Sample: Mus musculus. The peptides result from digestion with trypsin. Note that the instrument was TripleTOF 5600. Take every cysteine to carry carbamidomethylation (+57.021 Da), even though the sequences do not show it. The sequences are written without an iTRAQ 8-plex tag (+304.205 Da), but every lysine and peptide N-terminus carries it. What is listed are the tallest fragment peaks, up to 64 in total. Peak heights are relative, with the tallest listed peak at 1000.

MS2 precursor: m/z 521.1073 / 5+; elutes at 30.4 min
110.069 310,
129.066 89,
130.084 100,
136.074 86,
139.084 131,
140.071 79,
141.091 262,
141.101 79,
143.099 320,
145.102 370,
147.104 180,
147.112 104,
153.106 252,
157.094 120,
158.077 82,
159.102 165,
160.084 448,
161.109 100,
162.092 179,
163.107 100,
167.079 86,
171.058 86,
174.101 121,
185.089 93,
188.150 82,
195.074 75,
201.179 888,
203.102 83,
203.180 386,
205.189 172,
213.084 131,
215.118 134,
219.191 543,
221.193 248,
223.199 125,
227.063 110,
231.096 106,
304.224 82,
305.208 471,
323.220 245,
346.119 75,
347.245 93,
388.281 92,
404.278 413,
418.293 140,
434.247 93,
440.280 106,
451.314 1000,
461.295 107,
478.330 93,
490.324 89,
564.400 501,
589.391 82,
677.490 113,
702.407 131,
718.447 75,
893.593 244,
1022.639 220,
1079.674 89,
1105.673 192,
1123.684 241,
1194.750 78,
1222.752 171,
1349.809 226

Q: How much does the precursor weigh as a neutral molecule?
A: The m/z less the proton mass (1.00728), all multiplied by 5, is 2600.500 Da.

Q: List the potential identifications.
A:
#1 VGKETVQTTEDQILK	99%

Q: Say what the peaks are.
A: 305.208 [tag ion] | 404.278 [b(1)] | 451.314 [y(1)] | 461.295 [b(2)] | 564.400 [y(2)] | 893.593 [b(3)] | 1022.639 [b(4)] | 1105.673 [b(5)-H2O] | 1123.684 [b(5)] | 1194.750 [a(6)] | 1222.752 [b(6)]

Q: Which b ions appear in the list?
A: b1, b2, b3, b4, b5 and b6.

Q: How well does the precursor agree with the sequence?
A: Computed m/z 521.1103, giving -5.8 ppm error.

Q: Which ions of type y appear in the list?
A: y1 and y2.

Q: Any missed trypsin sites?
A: The missed-cleavage count is 1, with no cut after K3.